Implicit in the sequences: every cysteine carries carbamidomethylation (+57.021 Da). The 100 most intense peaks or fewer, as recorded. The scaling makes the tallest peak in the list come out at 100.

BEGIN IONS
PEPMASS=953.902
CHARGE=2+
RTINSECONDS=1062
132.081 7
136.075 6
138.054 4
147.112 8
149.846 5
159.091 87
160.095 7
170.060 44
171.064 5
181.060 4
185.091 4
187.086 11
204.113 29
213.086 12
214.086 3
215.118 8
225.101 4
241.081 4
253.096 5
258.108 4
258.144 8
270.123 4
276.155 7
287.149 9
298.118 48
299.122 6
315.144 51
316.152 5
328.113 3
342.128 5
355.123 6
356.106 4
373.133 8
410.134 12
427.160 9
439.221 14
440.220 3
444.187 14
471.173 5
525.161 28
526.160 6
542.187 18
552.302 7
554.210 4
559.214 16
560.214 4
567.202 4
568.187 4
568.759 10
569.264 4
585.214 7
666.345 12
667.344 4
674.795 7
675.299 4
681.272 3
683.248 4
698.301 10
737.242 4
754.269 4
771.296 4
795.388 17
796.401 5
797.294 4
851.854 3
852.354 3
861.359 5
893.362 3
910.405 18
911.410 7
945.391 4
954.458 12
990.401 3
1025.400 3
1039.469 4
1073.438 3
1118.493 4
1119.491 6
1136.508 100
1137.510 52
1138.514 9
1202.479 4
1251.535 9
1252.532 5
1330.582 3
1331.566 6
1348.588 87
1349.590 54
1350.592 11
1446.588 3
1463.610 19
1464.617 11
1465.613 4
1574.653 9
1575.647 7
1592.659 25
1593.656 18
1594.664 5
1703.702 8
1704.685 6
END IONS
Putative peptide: WQEDPDPEDENLYEK [99%]
Modifications: none
Chemical formula: C83H115N19O33
Explained intensity: 76%
Cleavages seen: 11 of 14
Species: Canis lupus
Order not shown by the fragments: W1-Q2, P7-D9
Assignments: immonium Y = 136.075, y(1) = 147.112, immonium W = 159.091, immonium W isotope = 160.095, int(DP-CO) = 185.091, int(DP) = 213.086, int(QE) = 258.108, y(2)-H2O = 258.144, y(2) = 276.155, a(2) = 287.149, b(2)-NH3 = 298.118, b(2)-NH3 isotope = 299.122, b(2) = 315.144, int(DPD) = 328.113, int(EDP) = 342.128, int(QED-H2O) = 355.123, int(QED) = 373.133, b(3)-NH3 = 427.160, y(3) = 439.221, y(3) isotope = 440.220, b(3) = 444.187, int(PEDE) = 471.173, b(4)-NH3 = 542.187, y(4) = 552.302, int(PDPED) = 554.210, b(4) = 559.214, b(4) isotope = 560.214, y(9)++ = 568.759, y(9)++ isotope = 569.264, int(PEDEN) = 585.214, y(5) = 666.345, y(5) isotope = 667.344, y(11)++ = 674.795, y(11)++ isotope = 675.299, int(PDPEDE) = 683.248, int(PEDENL) = 698.301, b(6)-NH3 = 754.269, b(6) = 771.296, y(6) = 795.388, y(14)-H2O++ = 851.854, y(14)-H2O++ isotope = 852.354, precursor-NH3++ = 945.391, y(9)-H2O = 1118.493, y(9)-NH3 = 1119.491, y(9) = 1136.508, y(9) isotope = 1137.510, y(9) 2nd isotope = 1138.514, y(10) = 1251.535, y(10) isotope = 1252.532, y(11)-H2O = 1330.582, y(11)-NH3 = 1331.566, y(11) = 1348.588, y(11) isotope = 1349.590, y(11) 2nd isotope = 1350.592, y(12)-NH3 = 1446.588, y(12) = 1463.610, y(12) isotope = 1464.617, y(12) 2nd isotope = 1465.613, y(13)-H2O = 1574.653, y(13)-H2O isotope = 1575.647, y(13) = 1592.659, y(13) isotope = 1593.656, y(13) 2nd isotope = 1594.664, y(14)-NH3 = 1703.702

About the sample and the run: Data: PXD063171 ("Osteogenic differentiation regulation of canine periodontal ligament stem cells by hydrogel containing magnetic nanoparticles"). Species sampled: Canis lupus lupus. Conditions of this sample: material: periodontal ligament stem cells. Digestion was done with trypsin. Mass spectrometer: Q Exactive.